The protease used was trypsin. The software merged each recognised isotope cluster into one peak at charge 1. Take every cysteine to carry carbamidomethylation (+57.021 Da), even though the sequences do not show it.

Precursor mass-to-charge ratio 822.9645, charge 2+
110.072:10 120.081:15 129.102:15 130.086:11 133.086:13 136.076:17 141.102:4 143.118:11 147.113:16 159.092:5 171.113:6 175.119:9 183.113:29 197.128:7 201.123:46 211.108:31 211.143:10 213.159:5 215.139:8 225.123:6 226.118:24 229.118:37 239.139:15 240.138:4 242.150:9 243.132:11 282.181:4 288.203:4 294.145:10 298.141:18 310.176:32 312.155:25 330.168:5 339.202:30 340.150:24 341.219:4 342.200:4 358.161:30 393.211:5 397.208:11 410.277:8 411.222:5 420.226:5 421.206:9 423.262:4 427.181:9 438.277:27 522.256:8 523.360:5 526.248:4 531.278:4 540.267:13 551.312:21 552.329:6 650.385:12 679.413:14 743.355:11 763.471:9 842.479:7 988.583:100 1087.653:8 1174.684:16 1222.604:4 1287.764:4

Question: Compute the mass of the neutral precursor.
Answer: It comes to 1643.914 Da, via (m/z − 1.00728) × 2.

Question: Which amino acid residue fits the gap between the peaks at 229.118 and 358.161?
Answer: The two peaks differ by 129.043; this matches glutamate (E), residue mass 129.043.

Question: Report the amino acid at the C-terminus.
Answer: That is lysine (K).

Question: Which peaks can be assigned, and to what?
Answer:
| m/z | ion |
|---|---|
| 129.10 | y1-H2O |
| 130.09 | y1-NH3 |
| 136.08 | immonium Y |
| 147.11 | y1 |
| 197.13 | VP internal |
| 201.12 | a2 |
| 211.11 | b2-H2O |
| 213.16 | LV internal |
| 215.14 | EL-CO internal |
| 225.12 | EL-H2O internal |
| 226.12 | PQ internal |
| 229.12 | b2 |
| 242.15 | QL internal |
| 243.13 | EL internal |
| 310.18 | y2 |
| 330.17 | a3 |
| 339.20 | PQL internal |
| 340.15 | b3-H2O |
| 341.22 | QLV internal |
| 342.20 | VEL internal |
| 358.16 | b3 |
| 420.23 | y3-H2O |
| 421.21 | y3-NH3 |
| 540.27 | b5-H2O |
| 650.39 | y5 |
| 679.41 | PQLVLQ internal |
| 763.47 | y6 |
| 988.58 | y8 |
| 1087.65 | y9 |
| 1174.68 | y10 |
| 1287.76 | y11 |

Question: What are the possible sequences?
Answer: EVELSVPQLVLQYK - 0.99